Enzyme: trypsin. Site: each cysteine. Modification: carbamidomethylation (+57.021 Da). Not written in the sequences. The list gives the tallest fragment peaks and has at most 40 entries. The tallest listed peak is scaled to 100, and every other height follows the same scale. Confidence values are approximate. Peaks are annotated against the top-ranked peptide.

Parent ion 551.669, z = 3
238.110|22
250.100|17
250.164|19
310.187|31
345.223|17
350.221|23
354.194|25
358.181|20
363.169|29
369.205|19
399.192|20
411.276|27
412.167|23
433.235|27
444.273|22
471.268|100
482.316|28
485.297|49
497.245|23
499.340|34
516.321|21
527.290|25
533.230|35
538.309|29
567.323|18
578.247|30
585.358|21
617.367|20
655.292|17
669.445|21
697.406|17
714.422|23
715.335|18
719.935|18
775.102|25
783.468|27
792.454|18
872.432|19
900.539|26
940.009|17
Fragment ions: {"471.268": "b4", "485.297": "b9++", "567.323": "b5-NH3", "783.468": "y14++"}
Match: SLNRIIGKSGEPLIR, possible, 60%
Neutral mass: 1651.985 Da